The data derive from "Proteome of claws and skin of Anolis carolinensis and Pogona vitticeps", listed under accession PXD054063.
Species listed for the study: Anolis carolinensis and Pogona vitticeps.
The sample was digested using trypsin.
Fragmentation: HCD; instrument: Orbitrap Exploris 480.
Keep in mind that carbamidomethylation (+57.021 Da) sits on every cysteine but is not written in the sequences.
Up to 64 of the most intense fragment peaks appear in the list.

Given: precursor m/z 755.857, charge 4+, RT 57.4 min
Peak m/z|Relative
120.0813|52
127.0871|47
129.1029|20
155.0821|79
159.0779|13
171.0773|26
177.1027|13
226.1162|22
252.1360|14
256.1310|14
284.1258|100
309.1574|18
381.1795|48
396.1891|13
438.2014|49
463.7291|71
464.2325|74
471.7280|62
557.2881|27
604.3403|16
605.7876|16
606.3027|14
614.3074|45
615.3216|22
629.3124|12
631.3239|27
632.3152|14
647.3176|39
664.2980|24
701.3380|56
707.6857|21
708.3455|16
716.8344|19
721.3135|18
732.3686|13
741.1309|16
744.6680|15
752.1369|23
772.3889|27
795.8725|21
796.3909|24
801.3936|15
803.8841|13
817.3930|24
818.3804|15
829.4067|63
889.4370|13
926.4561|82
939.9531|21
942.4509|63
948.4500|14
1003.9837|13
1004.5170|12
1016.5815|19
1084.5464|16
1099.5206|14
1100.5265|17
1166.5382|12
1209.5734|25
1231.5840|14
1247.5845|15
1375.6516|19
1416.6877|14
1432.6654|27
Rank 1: GPPGPP(+15.99)GAPGPQGFQGPP(+15.99)GEPGEPGASGPMGPR, 0.15; GPPGPP(+15.99)GAP(+15.99)GPQGFQGPPGEPGEPGASGPMGPR, 0.10
These differ only in where the modification sits.
Measured neutral mass: 3019.399 Da
Ions assigned under the best match: 120.0813 = imm. F, 127.0871 = a2, 155.0821 = b2, 252.1360 = b3, 284.1258 = int GEP, 309.1574 = b4, 381.1795 = int PGEP, 396.1891 = int QGPP(+15.99), 438.2014 = int PGEPG, 463.7291 = y10^2+, 464.2325 = y10^2+ M+1, 557.2881 = y5, 614.3074 = y6, 629.3124 = b8-H2O, 647.3176 = b8, 701.3380 = y7, 801.3936 = b10, 829.4067 = y9, 926.4561 = y10, 1209.5734 = y13